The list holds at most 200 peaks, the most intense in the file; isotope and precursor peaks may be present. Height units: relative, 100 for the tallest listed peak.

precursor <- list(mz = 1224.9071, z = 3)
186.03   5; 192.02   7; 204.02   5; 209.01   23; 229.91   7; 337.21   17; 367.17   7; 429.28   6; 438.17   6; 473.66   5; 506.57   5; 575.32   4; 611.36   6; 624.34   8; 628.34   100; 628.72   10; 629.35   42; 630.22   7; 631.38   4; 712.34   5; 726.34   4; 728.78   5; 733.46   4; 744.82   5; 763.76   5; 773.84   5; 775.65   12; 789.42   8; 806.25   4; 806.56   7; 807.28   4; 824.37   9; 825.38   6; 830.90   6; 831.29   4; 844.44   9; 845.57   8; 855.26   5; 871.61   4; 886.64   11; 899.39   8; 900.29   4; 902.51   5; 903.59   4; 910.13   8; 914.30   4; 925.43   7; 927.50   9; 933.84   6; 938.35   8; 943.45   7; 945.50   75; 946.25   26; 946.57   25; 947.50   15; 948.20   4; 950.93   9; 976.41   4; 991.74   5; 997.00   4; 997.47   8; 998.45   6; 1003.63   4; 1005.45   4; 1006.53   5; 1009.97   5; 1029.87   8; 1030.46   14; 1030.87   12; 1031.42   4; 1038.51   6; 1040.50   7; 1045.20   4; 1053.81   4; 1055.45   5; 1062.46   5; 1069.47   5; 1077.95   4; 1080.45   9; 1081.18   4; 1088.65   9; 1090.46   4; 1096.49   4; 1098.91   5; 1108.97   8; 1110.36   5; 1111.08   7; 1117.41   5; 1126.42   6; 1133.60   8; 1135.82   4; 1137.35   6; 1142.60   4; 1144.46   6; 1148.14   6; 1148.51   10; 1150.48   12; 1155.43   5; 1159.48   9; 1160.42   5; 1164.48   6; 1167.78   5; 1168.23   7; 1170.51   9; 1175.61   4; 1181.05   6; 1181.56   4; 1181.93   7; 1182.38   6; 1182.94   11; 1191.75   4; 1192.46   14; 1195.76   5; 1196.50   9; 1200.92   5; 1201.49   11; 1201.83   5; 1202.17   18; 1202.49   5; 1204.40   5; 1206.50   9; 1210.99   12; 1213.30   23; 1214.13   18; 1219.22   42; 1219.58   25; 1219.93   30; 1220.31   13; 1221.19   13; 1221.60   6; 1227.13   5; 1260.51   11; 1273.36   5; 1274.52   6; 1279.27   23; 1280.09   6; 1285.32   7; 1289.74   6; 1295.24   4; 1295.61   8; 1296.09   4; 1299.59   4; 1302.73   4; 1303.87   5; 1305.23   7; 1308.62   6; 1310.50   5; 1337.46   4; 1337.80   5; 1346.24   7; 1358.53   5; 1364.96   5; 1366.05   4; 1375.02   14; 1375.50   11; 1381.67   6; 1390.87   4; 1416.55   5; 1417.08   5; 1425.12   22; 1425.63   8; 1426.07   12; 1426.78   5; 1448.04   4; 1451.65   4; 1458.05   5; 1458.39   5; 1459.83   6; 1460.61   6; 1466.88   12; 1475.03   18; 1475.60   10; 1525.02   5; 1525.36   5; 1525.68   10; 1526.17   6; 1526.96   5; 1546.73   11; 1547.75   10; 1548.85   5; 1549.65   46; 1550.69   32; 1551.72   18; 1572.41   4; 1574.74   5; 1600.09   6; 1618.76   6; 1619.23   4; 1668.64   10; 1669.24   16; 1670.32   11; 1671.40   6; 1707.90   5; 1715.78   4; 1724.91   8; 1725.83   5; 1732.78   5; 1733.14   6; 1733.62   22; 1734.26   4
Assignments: 1088.65 y10, 1460.61 y13, 945.50 y17++, 1159.48 y22++, 1375.02 y27++, 1425.12 y28++, 1475.03 y29++, 1525.68 y30++, 1669.24 y33++, 1201.49 y35+++, 209.01 b2, 337.21 b3, 438.17 b4, 624.34 b6, 824.37 b8, 925.43 b9, 1069.47 b11, 1126.42 b12, 1219.22 p-H2O+++, 825.38 b8 M+1
What it could be:
1. AHQTGETVTGSGTQTQAGATQTVEQDSSHQTGRTSK (0.90)
PTMs: none
Monoisotopic mass: 3671.7008 Da
Precursor error: -0.4 ppm
Explained intensity: 18%
Cleavages seen: 14 of 35
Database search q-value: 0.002
Source protein: Cornulin (CRNN, Q9UBG3)
Position in protein: 220-255
Species: Homo sapiens
Observed mass: 3671.699 Da

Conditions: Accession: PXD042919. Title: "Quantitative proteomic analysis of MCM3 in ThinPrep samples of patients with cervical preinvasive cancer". The material is from Homo sapiens. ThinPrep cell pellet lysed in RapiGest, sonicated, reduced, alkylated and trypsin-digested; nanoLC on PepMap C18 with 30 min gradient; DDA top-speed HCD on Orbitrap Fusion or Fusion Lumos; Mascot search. Sample details: material: cervical cytology cells (ThinPrep liquid-based sample); method: Orbitrap Fusion, DDA. The digestion used trypsin. Low-resolution MS/MS; allow 0.5 m/z on fragment masses.